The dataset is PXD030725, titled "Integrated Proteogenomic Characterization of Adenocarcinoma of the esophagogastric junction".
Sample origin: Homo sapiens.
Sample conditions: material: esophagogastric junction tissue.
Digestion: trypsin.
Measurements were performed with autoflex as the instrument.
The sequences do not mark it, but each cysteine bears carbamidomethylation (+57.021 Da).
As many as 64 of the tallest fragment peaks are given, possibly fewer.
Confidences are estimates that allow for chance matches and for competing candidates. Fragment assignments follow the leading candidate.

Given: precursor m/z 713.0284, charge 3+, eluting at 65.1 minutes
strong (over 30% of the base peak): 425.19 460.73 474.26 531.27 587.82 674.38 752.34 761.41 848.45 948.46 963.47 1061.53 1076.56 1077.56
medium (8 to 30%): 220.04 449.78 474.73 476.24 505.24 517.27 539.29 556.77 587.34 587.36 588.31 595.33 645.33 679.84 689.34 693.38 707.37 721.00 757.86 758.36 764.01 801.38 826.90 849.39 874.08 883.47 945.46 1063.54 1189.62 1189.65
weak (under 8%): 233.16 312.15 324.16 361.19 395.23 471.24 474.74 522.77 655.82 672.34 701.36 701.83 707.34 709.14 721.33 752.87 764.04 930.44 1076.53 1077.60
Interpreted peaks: y3+ +ADR (361.19), y4+ +L (474.26), y5+ +I (587.36), y6+ +S (674.38), y7+ +S (761.41), y8+ +S (848.45), y9+ +D (963.47), y10+ +L (1076.56), y11+ +L (1189.65), y11++ (595.33), y13++ +PV (693.38), y17++ (883.47), b6++ (312.15), b7+ +E (752.34), b8+ +P (849.39), b8++ (425.19), b9+ +V (948.46), b9++ (474.73), b10+ +L (1061.53), b10++ (531.27), b11++ +L (587.82), b12++ +D (645.33), y9-H2O+ (945.46), b9-H2O+ (930.44), b13-H2O++ (679.84), parent-NH3+++ (707.37), y10+ isotope (1077.56)
Sequence: SFHGPPEPVLLDSSSILADR (99%)
Elemental formula: C95H149N25O31 | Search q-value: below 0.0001 | Precursor neutral mass: 2136.063 Da | Specificity: one end was not made by the enzyme | Order not shown by the fragments: S1-H3, G4-P6, A18-R20